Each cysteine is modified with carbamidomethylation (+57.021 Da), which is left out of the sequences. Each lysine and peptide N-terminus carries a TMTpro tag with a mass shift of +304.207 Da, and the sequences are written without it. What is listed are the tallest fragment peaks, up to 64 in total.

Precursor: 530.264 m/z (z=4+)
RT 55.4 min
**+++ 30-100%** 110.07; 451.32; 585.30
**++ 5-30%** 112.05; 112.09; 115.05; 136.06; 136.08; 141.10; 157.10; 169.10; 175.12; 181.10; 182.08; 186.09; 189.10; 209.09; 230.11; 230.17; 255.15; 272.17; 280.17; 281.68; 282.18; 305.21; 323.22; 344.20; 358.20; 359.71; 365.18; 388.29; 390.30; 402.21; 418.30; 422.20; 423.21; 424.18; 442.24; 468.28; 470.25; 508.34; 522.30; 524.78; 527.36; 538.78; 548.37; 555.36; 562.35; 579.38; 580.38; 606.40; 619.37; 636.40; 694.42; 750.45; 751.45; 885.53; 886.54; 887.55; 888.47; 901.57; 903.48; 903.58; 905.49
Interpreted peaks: 110.07 -> imm. H, 112.09 -> imm. R-17, 175.12 -> y1, 255.15 -> y2-17, 272.17 -> y2, 305.21 -> tag ion, 358.20 -> b3^2, 390.30 -> a1, 418.30 -> b1, 442.24 -> b5^2, 527.36 -> a2, 555.36 -> b2, 585.30 -> y5
Possible identities:
1) LHCPAAPEHTDPSEPR (fairly high, 90%)
Modifications: only the fixed ones | Chemical formula: C84[13C]7H141N25[15N]2O29S | Monoisotopic mass: 2117.0285 Da | Share of listed intensity explained: 34% | Backbone bonds with an ion: 7 of 15 | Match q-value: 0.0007

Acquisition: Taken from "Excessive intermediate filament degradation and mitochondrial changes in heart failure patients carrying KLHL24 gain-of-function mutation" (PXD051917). This one is from Homo sapiens. Proteins were cut into peptides with trypsin. Run on Orbitrap Exploris 480, fragmented with HCD.